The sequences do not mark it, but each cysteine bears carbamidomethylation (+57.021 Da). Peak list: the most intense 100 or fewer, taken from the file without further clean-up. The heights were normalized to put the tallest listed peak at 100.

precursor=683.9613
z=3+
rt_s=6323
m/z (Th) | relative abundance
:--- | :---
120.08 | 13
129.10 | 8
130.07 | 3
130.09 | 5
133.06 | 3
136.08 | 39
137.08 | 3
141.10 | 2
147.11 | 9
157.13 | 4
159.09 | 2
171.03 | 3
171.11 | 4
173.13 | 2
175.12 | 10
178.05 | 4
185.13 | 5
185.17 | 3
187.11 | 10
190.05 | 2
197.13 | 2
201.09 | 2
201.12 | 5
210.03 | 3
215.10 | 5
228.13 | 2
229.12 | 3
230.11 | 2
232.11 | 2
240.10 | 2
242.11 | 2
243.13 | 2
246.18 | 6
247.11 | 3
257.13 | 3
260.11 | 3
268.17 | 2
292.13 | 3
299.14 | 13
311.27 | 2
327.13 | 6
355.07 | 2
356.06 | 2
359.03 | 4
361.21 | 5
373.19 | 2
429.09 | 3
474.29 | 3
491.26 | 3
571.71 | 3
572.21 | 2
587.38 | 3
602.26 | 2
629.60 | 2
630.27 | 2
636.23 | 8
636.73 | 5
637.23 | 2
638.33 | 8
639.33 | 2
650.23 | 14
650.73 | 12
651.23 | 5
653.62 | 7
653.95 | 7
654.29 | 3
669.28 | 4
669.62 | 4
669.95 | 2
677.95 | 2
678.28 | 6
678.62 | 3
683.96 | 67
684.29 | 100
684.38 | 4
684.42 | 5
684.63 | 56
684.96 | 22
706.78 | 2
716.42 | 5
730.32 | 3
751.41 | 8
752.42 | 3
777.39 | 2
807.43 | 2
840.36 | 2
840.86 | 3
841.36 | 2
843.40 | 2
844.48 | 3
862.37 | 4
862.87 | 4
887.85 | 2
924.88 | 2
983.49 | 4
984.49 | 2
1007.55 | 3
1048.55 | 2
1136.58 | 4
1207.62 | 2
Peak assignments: 175.12 y1 +R, 491.26 y4 +TNT, 638.33 y5 +F, 751.41 y6 +L, 862.37 y14^2, 629.60 y15^3 +Y, 327.13 b2 +YY, 373.19 y3-17, 299.14 a2, 677.95 precursor-18^3, 678.28 precursor-17^3, 683.96 precursor^3, 120.08 immonium F, 136.08 immonium Y, 137.08 immonium Y isotope, 639.33 y5 isotope, 678.62 precursor-17^3 isotope, 684.29 precursor^3 isotope, 684.63 precursor^3 2nd isotope, 684.96 precursor^3 3rd isotope, 752.42 y6 isotope, 862.87 y14^2 isotope
Suggested sequence: YYLCGFCPAELFTNTR and a potassium ion in place of a proton (+37.956 Da), position not fixed by the fragments
Confidence: possible
Precursor neutral mass: 2048.862 Da

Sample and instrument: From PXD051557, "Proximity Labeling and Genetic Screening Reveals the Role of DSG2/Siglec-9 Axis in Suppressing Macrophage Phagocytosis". Taxonomy: Homo sapiens. Conditions of this sample: strain: A375 melanoma cell line; material: cells; extract: streptavidin enrichment of biotinylated proteins. Proteolysis was carried out with trypsin. Instrument: Q Exactive (fragmentation by HCD).